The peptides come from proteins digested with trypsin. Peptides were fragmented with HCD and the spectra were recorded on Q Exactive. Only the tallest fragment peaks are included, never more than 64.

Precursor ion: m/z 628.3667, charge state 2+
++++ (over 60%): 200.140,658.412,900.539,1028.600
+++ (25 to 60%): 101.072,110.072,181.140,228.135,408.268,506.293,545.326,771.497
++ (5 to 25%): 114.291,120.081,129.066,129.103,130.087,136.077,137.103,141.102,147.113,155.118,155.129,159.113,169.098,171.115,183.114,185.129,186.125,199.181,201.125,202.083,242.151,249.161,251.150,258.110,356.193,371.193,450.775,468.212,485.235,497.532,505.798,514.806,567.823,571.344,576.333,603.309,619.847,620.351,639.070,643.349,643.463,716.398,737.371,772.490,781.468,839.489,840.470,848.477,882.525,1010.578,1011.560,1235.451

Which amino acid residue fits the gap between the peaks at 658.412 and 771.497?
Here the gap is 113.085, a match for leucine or isoleucine (L/I) with its residue mass of 113.084.

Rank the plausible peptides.
1. NLQEILHGAVR(+6.02), probability 0.99

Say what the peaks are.
200.140 -> a2, 900.539 -> y8, 658.412 -> y6, 1028.600 -> y9, 545.326 -> y5, 110.072 -> H immonium, 101.072 -> Q immonium, 771.497 -> y7, 408.268 -> y4, 506.293 -> y9-17^2, 228.135 -> b2, 181.140 -> y1, 485.235 -> b4, 505.798 -> y9-18^2, 356.193 -> b3, 514.806 -> y9^2, 258.110 -> internal QE, 371.193 -> internal LQE, 1011.560 -> y9-17, 571.344 -> y10^2, 242.151 -> internal LQ, 468.212 -> b4-17, 251.150 -> internal LH, 620.351 -> p-17^2+i, 129.066 -> internal GA, 848.477 -> b7, 171.115 -> internal AV, 619.847 -> p-17^2, 1010.578 -> y9-18, 882.525 -> y8-18, 450.775 -> y8^2

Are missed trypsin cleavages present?
The peptide contains none.

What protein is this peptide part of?
Epidermal growth factor receptor (EGFR, P00533), residues 139 to 149.

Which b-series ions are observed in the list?
b2, b3, b4 and b7.